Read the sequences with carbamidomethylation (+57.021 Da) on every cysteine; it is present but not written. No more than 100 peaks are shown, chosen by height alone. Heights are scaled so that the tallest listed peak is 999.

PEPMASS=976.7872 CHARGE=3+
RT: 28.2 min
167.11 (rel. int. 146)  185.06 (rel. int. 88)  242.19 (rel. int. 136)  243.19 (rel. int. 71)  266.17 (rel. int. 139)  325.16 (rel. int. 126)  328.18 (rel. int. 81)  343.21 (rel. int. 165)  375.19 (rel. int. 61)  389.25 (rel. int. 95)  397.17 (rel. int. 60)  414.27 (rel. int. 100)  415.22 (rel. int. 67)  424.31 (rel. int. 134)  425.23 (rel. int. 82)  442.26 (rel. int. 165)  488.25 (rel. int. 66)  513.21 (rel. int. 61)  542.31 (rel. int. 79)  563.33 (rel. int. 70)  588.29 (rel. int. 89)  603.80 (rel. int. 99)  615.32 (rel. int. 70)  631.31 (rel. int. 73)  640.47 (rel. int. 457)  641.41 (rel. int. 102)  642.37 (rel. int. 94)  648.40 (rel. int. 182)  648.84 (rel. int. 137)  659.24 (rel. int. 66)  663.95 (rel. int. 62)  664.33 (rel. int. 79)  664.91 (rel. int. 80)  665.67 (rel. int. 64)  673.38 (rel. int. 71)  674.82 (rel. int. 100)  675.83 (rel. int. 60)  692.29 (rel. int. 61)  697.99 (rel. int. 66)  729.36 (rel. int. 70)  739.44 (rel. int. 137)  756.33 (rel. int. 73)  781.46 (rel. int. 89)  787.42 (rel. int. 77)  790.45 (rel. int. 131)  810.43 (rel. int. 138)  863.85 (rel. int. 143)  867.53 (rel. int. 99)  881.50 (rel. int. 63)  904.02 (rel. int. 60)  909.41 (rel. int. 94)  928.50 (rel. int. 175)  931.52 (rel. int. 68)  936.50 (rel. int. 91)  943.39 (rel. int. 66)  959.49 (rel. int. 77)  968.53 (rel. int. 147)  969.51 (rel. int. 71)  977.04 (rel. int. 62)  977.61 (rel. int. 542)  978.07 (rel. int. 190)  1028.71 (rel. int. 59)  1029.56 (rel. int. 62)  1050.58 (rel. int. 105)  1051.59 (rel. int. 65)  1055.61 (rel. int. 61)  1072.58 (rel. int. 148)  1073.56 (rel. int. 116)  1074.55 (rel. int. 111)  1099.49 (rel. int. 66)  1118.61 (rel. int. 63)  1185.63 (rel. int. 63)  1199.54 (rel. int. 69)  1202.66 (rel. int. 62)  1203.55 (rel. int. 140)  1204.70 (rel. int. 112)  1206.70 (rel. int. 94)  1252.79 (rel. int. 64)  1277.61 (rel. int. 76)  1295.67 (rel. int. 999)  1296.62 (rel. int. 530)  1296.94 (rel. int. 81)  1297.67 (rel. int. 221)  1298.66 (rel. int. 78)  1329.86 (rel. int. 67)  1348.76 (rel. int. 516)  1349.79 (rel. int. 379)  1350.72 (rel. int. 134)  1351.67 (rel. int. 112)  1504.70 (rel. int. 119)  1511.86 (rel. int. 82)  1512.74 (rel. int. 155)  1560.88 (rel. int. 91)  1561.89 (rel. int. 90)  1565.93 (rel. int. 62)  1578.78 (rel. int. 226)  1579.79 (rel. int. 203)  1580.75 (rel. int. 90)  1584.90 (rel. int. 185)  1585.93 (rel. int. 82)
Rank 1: EAAAVAESSAGQMFPSVPTESAASTESTSK
Match confidence: 90%
Modifications: none | Precursor mass error: +1.9 ppm | From protein: SNF7 protein (Nmar_0029, A9A520) | Position in protein: 184-213 | Order taken from the database: E1-A4, E7-S8, S9-Q12, P15-S16, P18-E20, S24-K30
Matched peaks:
b4-H2O 325.16
b4 343.21
a5 414.27
b5-H2O 424.31
b5 442.26
b6 513.21
y13 2+ 648.40
y14 2+ 697.99
b8 729.36
y7 739.44
y8 810.43
y17 2+ 863.85
y9 881.50
y10 968.53
y10 M+1 969.51
b12 1072.58
b12 M+1 1073.56
b13-H2O 1185.63
b13 1203.55
b13 M+1 1204.70
y13-H2O 1277.61
y13 1295.67
y13 M+1 1296.62
y16 1578.78
y16 M+1 1579.79

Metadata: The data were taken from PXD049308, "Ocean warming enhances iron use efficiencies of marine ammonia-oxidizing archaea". The biological source of the sample is Nitrosopumilus maritimus SCM1. Recorded for this sample: strain: SCM1; material: whole cells; medium: trace metal clean medium with 1 mM ammonia. Peptides were generated by digestion with trypsin. The peptides were measured on Orbitrap Fusion. Fragment tolerance: 0.5 m/z.